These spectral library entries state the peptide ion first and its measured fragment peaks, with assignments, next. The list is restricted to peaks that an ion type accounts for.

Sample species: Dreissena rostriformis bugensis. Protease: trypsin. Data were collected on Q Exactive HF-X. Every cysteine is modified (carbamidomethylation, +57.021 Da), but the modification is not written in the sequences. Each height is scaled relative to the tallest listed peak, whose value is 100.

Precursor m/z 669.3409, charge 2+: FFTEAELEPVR
120.081 100 = imm(F)
169.134 5 = int(PV-CO)
175.119 17 = y1
197.129 5 = int(PV)
201.088 7 = int(EA)
267.149 48 = a2
295.144 17 = b2
302.136 5 = int(TEA)
354.213 9 = y3-NH3
371.240 27 = y3
378.179 6 = b3-H2O
396.191 6 = b3
500.284 12 = y4
613.368 24 = y5
742.407 23 = y6
813.445 40 = y7
942.489 23 = y8
1043.536 53 = y9
Reliability: confident

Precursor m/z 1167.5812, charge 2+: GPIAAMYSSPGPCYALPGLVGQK
136.075 5 = imm(Y)
155.082 10 = b2
240.170 6 = a3
268.165 12 = b3
311.207 8 = a4
332.192 16 = y3
339.202 9 = b4
382.245 10 = a5
410.239 12 = b5
431.263 9 = y4
513.281 5 = a6
541.280 12 = b6
601.362 4 = y6
646.260 7 = int(PGPCYA)
676.343 5 = a7
698.419 100 = y7
704.340 6 = b7
728.884 7 = y14++
811.504 15 = y8
882.546 7 = y9
1302.677 5 = y12
1303.679 5 = y12 iso1
1359.704 5 = y13
1456.761 32 = y14
1543.773 6 = y15
1630.836 8 = y16
Reliability: confident

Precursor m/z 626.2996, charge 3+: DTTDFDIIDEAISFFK
102.055 16 = imm(E)
120.081 53 = imm(F)
129.102 22 = y1-H2O
130.086 11 = y1-NH3
147.113 31 = y1
189.087 50 = a2
199.072 21 = b2-H2O
201.123 15 = int(IS)
207.113 10 = int(SF-CO)
217.082 80 = b2
229.118 32 = int(DI)
235.107 28 = int(SF)
245.077 49 = int(DE)
263.102 27 = int(DF)
276.171 13 = y2-H2O
294.181 62 = y2
300.118 24 = b3-H2O
316.113 36 = int(DEA)
318.131 8 = b3
348.193 6 = y6-NH3++
376.186 6 = int(FDI)
378.128 26 = int(DFD)
415.146 20 = b4-H2O
429.197 12 = int(IDEA)
433.158 21 = b4
441.249 39 = y3
479.177 40 = int(TDFD)
491.212 12 = int(DFDI)
528.283 100 = y4
552.231 6 = a5
562.213 13 = b5-H2O
580.224 17 = b5
641.365 55 = y5
677.236 22 = b6-H2O
695.250 43 = b6
712.402 58 = y6
790.321 14 = b7-H2O
808.334 24 = b7
823.429 10 = y7-H2O
841.436 27 = y7
938.463 6 = y8-H2O
956.468 77 = y8
1069.547 17 = y9
Reliability: confident

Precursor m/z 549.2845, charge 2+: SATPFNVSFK
120.081 99 = imm(F)
129.102 95 = y1-H2O
130.087 43 = y1-NH3
131.082 50 = a2
147.113 67 = y1
159.077 78 = b2
260.125 19 = b3
294.182 18 = y2
359.171 39 = int(PFN)
381.215 41 = y3
419.726 63 = y7++
458.240 13 = int(PFNV)
461.243 17 = y8-H2O++
480.282 16 = y4
594.323 45 = y5
741.395 62 = y6
838.445 100 = y7
Reliability: confident